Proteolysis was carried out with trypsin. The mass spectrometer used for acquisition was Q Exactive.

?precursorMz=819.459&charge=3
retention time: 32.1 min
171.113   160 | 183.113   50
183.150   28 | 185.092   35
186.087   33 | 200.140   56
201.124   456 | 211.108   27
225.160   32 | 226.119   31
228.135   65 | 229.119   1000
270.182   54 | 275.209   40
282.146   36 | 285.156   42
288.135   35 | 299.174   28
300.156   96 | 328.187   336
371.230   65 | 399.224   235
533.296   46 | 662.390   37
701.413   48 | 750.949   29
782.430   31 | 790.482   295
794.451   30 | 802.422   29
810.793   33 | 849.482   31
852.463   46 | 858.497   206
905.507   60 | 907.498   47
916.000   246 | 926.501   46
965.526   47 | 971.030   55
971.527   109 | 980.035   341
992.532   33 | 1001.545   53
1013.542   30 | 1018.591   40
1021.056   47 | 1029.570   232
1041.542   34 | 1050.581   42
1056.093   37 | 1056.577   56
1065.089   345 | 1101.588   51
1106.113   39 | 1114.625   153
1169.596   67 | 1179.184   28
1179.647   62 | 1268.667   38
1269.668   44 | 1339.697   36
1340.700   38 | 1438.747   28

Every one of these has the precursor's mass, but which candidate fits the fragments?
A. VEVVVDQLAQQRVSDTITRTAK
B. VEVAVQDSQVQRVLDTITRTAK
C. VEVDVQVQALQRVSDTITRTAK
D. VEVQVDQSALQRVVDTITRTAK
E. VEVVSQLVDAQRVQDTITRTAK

The answer is B, VEVAVQDSQVQRVLDTITRTAK.

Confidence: 0.99
Ion assignments: 790.482 y7 | 905.507 y8 | 1018.591 y9 | 701.413 y12^2 | 750.949 y13^2 | 858.497 y15^2 | 916.000 y16^2 | 980.035 y17^2 | 1029.570 y18^2 | 1065.089 y19^2 | 1114.625 y20^2 | 229.119 b2 | 328.187 b3 | 399.224 b4 | 1339.697 b12 | 200.140 y2-H2O | 849.482 y15-H2O^2 | 907.498 y16-NH3^2 | 971.030 y17-H2O^2 | 971.527 y17-NH3^2 | 1021.056 y18-NH3^2 | 1056.093 y19-H2O^2 | 1056.577 y19-NH3^2 | 1106.113 y20-NH3^2 | 211.108 b2-H2O | 201.124 a2 | 371.230 a4 | 171.113 int. VA | 228.135 int. VQ | 270.182 int. VAV | 282.146 int. EVA-H2O | 299.174 int. AVQ | 300.156 int. EVA | 1340.700 b12+i